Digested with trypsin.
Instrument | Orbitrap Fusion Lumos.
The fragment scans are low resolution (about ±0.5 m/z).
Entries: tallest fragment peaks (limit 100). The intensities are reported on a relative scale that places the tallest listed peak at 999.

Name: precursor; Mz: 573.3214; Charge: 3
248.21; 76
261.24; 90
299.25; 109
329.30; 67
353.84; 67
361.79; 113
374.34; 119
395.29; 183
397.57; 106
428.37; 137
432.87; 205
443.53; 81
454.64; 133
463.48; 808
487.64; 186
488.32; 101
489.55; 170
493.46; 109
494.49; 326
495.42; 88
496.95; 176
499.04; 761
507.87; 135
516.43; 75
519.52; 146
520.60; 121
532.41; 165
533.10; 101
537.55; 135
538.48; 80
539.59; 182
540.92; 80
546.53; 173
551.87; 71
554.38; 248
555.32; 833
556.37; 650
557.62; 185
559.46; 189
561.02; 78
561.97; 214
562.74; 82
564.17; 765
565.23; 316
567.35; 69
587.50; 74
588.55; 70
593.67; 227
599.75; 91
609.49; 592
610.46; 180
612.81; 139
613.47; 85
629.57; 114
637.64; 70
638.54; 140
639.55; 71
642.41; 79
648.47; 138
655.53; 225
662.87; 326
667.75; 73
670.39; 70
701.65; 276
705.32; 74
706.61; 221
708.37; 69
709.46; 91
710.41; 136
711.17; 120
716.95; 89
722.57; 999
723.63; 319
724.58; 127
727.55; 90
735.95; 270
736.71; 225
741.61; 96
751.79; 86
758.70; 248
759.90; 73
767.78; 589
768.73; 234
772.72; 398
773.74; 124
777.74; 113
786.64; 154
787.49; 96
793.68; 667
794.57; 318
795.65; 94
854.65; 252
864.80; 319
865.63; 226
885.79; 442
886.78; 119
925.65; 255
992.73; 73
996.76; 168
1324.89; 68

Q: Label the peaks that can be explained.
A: 395.29 -> y3, 494.49 -> y4, 609.49 -> y5, 722.57 -> y6, 793.68 -> y7, 397.57 -> y7^2, 864.80 -> y8, 432.87 -> y8^2, 992.73 -> y9, 496.95 -> y9^2, 532.41 -> y10^2, 767.78 -> y15^2, 299.25 -> b3, 443.53 -> b5, 655.53 -> b7, 854.65 -> b9, 925.65 -> b10, 463.48 -> b10^2, 996.76 -> b11, 499.04 -> b11^2, 555.32 -> b12^2, 786.64 -> b16^2, 637.64 -> b7-H2O, 546.53 -> b12-H2O^2, 777.74 -> b16-H2O^2, 638.54 -> y12^2 or b7-NH3, 495.42 -> y4 iso1, 610.46 -> y5 iso1, 723.63 -> y6 iso1, 794.57 -> y7 iso1, 865.63 -> y8 iso1

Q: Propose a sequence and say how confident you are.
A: ALNSGIVAQAALDVFTK
How sure: 0.99
Not ruled out: nothing close

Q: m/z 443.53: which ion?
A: mz=443.53; ion=b5; description=the first 5 residues (ALNSG), charge 1+

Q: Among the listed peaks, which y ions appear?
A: y3, y4, y5, y6, y7, y8, y9, y10 and y15.

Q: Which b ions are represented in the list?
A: b3, b5, b7, b9, b10, b11, b12 and b16.